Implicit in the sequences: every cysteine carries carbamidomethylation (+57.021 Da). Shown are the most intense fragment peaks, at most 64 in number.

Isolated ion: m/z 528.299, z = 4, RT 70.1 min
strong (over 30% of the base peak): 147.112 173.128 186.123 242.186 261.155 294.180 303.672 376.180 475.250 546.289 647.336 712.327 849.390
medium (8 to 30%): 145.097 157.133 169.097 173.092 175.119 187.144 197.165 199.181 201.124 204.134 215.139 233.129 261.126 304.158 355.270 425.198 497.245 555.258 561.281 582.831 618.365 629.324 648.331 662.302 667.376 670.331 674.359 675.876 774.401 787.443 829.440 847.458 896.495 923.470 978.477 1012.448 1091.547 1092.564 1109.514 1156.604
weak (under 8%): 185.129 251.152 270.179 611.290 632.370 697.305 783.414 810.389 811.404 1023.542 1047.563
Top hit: LKLITVHMGNGVSLTAVDGGK (firm)
Mods: none; Elemental formula: C92H160N26O28S; Monoisotopic mass: 2109.1616 Da; Matched intensity: 56%; Bonds covered: 12 of 20; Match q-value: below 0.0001; Measured neutral mass: 2109.167 Da; Order not shown by the fragments: L1-K2, I4-G11
Fragment annotation: 147.112 -> y1, 204.134 -> y2, 261.155 -> y3, 376.180 -> y4, 475.250 -> y5, 546.289 -> y6, 647.336 -> y7, 847.458 -> y9, 242.186 -> b2, 355.270 -> b3, 582.831 -> b11++, 632.370 -> b12++, 675.876 -> b13++, 186.123 -> y2-H2O, 629.324 -> y7-H2O, 829.440 -> y9-H2O, 1156.604 -> y13-H2O, 145.097 -> TA-CO internal, 173.092 -> TA internal, 173.128 -> TV-CO internal, 187.144 -> IT-CO internal, 201.124 -> TV internal, 215.139 -> IT internal, 425.198 -> VHMG internal

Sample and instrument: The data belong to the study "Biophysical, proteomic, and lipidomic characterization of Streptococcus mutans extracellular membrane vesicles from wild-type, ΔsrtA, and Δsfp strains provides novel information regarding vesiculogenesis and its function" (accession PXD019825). The material is from Streptococcus mutans serotype C. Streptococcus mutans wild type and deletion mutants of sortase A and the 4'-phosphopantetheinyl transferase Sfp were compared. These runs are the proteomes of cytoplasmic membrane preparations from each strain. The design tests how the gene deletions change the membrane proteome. Experimental condition: material: cytoplasmic membrane; medium: Terleckyj defined medium; genotype: wild type. Digestion was done with trypsin. Instrument used: Q Exactive HF.